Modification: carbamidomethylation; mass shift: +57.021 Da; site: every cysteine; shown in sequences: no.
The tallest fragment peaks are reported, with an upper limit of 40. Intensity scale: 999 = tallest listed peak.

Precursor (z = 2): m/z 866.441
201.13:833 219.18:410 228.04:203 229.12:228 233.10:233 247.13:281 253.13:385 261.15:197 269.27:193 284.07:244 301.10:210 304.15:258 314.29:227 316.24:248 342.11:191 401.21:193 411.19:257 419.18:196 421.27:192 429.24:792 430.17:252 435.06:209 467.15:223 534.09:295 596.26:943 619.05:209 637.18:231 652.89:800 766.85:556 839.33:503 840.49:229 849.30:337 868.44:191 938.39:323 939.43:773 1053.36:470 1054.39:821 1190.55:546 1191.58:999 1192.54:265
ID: SILDIHDVSVWYER
Confidence in the match: 99%
Close rivals: none found
Modifications: none
Chemical formula: C79H118N20O24
Intensity explained: 44%
Bonds covered: 9 of 13
Source protein: Putative ABC transporter ATP-binding protein AlbC (albC, P71009)
Neutral mass: 1730.867 Da
Stretches of unproven order: S1-I2, S9-W11, E13-R14
Interpreted peaks:
304.15 y(2)
467.15 y(3)
839.33 y(6)
938.39 y(7)
1053.36 y(8)
1190.55 y(9)
596.26 y(9)²⁺
766.85 y(12)²⁺
201.13 b(2)
314.29 b(3)
429.24 b(4)
411.19 b(4)-H2O
401.21 a(4)
430.17 b(4) 13C
840.49 y(6) 13C

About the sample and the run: The biological source of the sample is Bacillus subtilis subsp. subtilis NCIB 3610 = ATCC 6051 = DSM 10. The sample: strain: NCIB 3610; material: pellicle biofilm cells; time: 32 h. Enzyme: trypsin. Tandem mass spectra were obtained by HCD. Expect fragment mass errors of up to 0.5 m/z.